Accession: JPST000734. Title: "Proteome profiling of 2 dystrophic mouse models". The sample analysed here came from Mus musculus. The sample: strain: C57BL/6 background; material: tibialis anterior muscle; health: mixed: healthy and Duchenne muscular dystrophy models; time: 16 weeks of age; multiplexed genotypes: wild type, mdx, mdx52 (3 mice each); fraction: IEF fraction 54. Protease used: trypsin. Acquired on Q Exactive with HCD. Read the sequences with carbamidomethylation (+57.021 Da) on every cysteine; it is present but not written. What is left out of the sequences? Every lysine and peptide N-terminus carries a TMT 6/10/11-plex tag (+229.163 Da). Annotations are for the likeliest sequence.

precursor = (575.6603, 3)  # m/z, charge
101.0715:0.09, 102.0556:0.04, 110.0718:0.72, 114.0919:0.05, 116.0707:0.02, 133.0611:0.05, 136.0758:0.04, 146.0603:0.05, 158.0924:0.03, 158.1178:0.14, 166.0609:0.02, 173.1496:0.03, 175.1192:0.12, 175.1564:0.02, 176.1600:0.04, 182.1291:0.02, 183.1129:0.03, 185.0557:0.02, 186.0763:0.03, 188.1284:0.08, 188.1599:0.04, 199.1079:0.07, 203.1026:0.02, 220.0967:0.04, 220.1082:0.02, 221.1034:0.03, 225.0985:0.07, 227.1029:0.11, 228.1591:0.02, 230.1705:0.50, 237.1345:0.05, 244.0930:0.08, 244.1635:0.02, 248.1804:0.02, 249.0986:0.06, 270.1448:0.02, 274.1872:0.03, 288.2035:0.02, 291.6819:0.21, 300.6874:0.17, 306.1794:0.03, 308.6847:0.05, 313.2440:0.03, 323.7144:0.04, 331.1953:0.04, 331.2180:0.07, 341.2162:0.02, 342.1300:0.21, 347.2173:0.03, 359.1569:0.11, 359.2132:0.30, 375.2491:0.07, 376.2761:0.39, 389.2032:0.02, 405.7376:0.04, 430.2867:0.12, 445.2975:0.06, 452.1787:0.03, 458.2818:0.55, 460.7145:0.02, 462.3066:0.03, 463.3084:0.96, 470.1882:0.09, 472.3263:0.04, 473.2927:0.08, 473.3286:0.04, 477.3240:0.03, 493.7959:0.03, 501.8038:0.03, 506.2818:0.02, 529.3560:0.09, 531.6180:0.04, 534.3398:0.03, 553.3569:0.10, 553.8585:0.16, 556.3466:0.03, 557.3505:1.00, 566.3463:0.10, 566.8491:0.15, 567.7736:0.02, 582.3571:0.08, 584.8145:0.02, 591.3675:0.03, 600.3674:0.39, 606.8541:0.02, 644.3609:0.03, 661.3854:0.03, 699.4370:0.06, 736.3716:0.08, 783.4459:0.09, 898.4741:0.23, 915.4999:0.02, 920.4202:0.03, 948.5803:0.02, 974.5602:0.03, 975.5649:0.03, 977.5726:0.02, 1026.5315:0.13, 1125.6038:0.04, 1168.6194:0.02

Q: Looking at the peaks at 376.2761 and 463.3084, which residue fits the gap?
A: The separation is 87.0323, consistent with serine (S) at residue mass 87.0320.

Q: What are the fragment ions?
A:
376.28,y1 +K
463.31,y2 +S
600.37,y3 +H
300.69,y3^2+
699.44,y4 +V
1168.62,y8
584.81,y8^2+
359.21,b1 +E
458.28,b2 +V
557.35,b3 +V
783.45,b5 +PE
898.47,b6 +D
1026.53,b7 +Q
1125.60,b8 +V
445.30,y2-H2O
582.36,y3-H2O
291.68,y3-H2O^2+
341.22,y4-H2O^2+
405.74,y5-NH3^2+
331.22,a1
430.29,a2
529.36,a3
199.11,internal-PE-CO
225.10,internal-HS
227.10,internal-PE
237.13,internal-VH
244.09,internal-DQ
342.13,internal-PED
470.19,internal-PEDQ
101.07,Imm-Q
102.06,Imm-E
110.07,Imm-H
230.17,tag ion

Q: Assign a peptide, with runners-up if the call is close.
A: EVVPEDQVHSK (99%)

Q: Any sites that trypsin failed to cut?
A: Count: 0.

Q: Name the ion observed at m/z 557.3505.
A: m/z 557.3505 is assigned as b3, that is, the first 3 residues (EVV), charge 1+.

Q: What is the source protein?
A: Enoyl-CoA delta isomerase 1, mitochondrial (Eci1, P42125), residues 212 to 222.